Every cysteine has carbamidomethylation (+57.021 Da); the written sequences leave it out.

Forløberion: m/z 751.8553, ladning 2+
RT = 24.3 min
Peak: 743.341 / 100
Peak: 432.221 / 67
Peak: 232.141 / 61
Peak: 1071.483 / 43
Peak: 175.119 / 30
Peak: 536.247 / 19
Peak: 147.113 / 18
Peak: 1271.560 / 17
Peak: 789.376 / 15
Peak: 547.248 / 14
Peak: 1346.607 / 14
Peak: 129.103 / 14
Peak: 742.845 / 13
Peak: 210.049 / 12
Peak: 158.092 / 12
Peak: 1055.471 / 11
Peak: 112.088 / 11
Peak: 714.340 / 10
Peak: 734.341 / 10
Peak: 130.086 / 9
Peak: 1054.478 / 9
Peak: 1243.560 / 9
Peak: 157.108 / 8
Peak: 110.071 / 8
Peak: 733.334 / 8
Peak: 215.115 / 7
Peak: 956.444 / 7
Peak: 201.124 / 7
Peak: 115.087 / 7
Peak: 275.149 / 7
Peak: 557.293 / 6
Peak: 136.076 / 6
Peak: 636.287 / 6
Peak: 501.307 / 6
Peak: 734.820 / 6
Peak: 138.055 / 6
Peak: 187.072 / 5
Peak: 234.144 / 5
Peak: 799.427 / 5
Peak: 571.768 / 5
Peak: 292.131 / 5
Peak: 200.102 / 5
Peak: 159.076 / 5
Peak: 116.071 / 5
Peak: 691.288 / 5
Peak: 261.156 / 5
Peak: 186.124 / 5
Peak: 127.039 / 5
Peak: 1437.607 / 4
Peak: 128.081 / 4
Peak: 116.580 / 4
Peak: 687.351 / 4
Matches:
1. RYQHELEDAEGR - almost certain, 99%
Chemical formula: C62H95N21O23
Monoisotopic mass: 1501.6910 Da
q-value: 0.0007
Source protein: Paramyosin (unc-15, P10567)
Residues: 826-837
Annotation: 110.071 = Imm-H, 112.088 = Imm-R-NH3, 136.076 = Imm-Y, 157.108 = y1-H2O, 158.092 = y1-NH3, 159.076 = internal DA-CO, 175.119 = y1, 187.072 = internal DA, 215.115 = y2-NH3, 232.141 = y2, 292.131 = internal YQ, 432.221 = y4, 536.247 = b8²⁺, 547.248 = y5, 571.768 = b9²⁺, 636.287 = b10²⁺, 714.340 = b5, 742.845 = parent-H2O²⁺, 743.341 = parent-NH3²⁺, 789.376 = y7, 956.444 = b7, 1054.478 = b8-NH3, 1055.471 = y9, 1071.483 = b8, 1271.560 = b10, 1346.607 = y11

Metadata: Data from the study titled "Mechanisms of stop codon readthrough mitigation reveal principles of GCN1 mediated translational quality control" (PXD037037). The study covers Caenorhabditis elegans and Homo sapiens. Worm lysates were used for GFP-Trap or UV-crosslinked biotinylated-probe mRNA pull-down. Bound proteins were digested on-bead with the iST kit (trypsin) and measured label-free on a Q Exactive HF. The proteins were cleaved with trypsin. Recorded with HCD fragmentation (instrument: Q Exactive HF).